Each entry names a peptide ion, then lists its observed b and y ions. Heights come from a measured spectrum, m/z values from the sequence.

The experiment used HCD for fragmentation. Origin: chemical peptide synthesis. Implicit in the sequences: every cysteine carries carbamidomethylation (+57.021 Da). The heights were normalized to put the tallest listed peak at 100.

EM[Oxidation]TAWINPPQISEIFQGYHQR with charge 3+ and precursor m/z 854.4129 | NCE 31
```text
175.119	8 <y_1>;
277.085	10 <b_2>;
303.178	4 <y_2>;
378.133	4 <b_3>;
440.236	4 <y_3>;
449.170	6 <b_4>;
635.249	5 <b_5>;
660.321	9 <y_5>;
689.349	2 <y_11 2+>;
748.333	2 <b_6>;
788.380	6 <y_6>;
801.905	15 <y_13 2+>;
850.431	100 <y_14 2+>;
907.453	6 <y_15 2+>;
935.448	14 <y_7>;
1048.532	6 <y_8>;
1057.034	2 <y_17 2+>;
1177.575	4 <y_9>;
1264.607	16 <y_10>;
1377.691	5 <y_11>;
1505.750	3 <y_12>;
1602.802	7 <y_13>;
1699.855	5 <y_14>
```

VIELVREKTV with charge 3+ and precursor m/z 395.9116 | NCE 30
```text
118.086	15 <y_1>;
213.160	34 <b_2>;
219.134	76 <y_2>;
316.690	4 <y_5 2+>;
342.202	4 <b_3>;
347.229	5 <y_3>;
366.224	5 <y_6 2+>;
422.766	33 <y_7 2+>;
455.286	6 <b_4>;
487.287	100 <y_8 2+>;
534.824	8 <b_9 2+>;
543.830	58 <y_9 2+>;
632.373	34 <y_5>;
731.441	60 <y_6>;
844.525	83 <y_7>;
973.568	37 <y_8>
```

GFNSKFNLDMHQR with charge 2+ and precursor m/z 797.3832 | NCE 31
```text
175.119	14 <y_1>;
205.097	18 <b_2>;
303.178	14 <y_2>;
319.140	10 <b_3>;
406.172	14 <b_4>;
440.236	14 <y_3>;
534.267	4 <b_5>;
571.277	46 <y_4>;
594.801	18 <y_9 2+>;
638.317	18 <y_10 2+>;
646.298	4 <b_11 2+>;
681.336	14 <b_6>;
686.304	28 <y_5>;
695.338	20 <y_11 2+>;
768.872	4 <y_12 2+>;
795.378	4 <b_7>;
799.388	20 <y_6>;
908.462	4 <b_8>;
913.431	52 <y_7>;
1023.489	8 <b_9>;
1060.499	100 <y_8>;
1188.594	16 <y_9>;
1275.626	14 <y_10>;
1291.589	4 <b_11>;
1389.669	6 <y_11>;
1419.647	2 <b_12>
```

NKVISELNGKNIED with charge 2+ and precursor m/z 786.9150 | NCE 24
```text
243.145	65 <b_2>;
263.087	18 <y_2>;
342.214	76 <b_3>;
455.298	59 <b_4>;
542.330	12 <b_5>;
599.333	24 <b_11 2+>;
655.875	59 <b_12 2+>;
671.372	12 <b_6>;
675.331	24 <y_6>;
720.396	100 <b_13 2+>;
729.894	12 <y_13 2+>;
784.456	35 <b_7>;
789.374	18 <y_7>;
898.499	18 <b_8>;
902.458	12 <y_8>;
1031.500	18 <y_9>;
1118.532	47 <y_10>;
1231.616	59 <y_11>;
1330.685	29 <y_12>
```

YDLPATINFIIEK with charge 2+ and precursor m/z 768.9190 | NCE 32
```text
147.113	11 <y_1>;
276.155	13 <y_2>;
279.098	100 <b_2>;
389.239	18 <y_3>;
392.182	8 <b_3>;
502.324	10 <y_4>;
560.271	1 <b_5>;
573.332	69 <y_10 2+>;
629.874	10 <y_11 2+>;
649.392	11 <y_5>;
763.435	29 <y_6>;
876.519	19 <y_7>;
977.567	39 <y_8>;
1048.604	35 <y_9>;
1145.656	87 <y_10>;
1258.741	4 <y_11>;
1373.767	2 <y_12>
```

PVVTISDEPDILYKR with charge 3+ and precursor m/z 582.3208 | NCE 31
```text
175.119	27 <y_1>;
197.128	100 <b_2>;
290.184	7 <y_4 2+>;
296.197	45 <b_3>;
303.214	11 <y_2>;
346.726	12 <y_5 2+>;
397.245	23 <b_4>;
404.240	2 <y_6 2+>;
452.766	69 <y_7 2+>;
466.277	34 <y_3>;
510.329	7 <b_5>;
517.287	7 <y_8 2+>;
574.801	8 <y_9 2+>;
579.361	52 <y_4>;
597.361	11 <b_6>;
618.317	51 <y_10 2+>;
674.859	29 <y_11 2+>;
692.445	29 <y_5>;
712.388	13 <b_7>;
725.383	35 <y_12 2+>;
774.917	44 <y_13 2+>;
807.472	22 <y_6>;
824.451	13 <y_14 2+>;
841.430	9 <b_8>;
904.525	85 <y_7>;
1033.568	17 <y_8>;
1053.510	7 <b_10>;
1148.595	16 <y_9>;
1166.594	1 <b_11>;
1235.627	45 <y_10>;
1348.711	9 <y_11>;
1449.758	3 <y_12>
```

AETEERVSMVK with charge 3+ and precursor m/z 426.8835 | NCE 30
```text
147.113	41 <y_1>;
201.087	28 <b_2>;
246.181	14 <y_2>;
360.215	3 <y_6 2+>;
377.222	3 <y_3>;
424.737	18 <y_7 2+>;
464.254	4 <y_4>;
489.258	13 <y_8 2+>;
539.782	100 <y_9 2+>;
563.322	2 <y_5>;
604.303	27 <y_10 2+>;
719.423	2 <y_6>;
815.389	3 <b_7>;
848.466	5 <y_7>;
977.508	3 <y_8>
```

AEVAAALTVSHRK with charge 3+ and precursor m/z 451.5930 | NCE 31
```text
147.113	13 <y_1>;
201.087	71 <b_2>;
300.155	10 <b_3>;
303.214	4 <y_2>;
313.690	2 <y_5 2+>;
364.214	8 <y_6 2+>;
371.193	3 <b_4>;
420.756	15 <y_7 2+>;
440.273	8 <y_3>;
442.230	1 <b_5>;
456.275	26 <y_8 2+>;
491.793	43 <y_9 2+>;
527.305	100 <y_4>;
576.846	70 <y_11 2+>;
626.373	22 <y_5>;
641.367	9 <y_12 2+>;
727.421	43 <y_6>;
840.505	17 <y_7>;
911.542	9 <y_8>;
982.579	7 <y_9>;
1053.616	3 <y_10>
```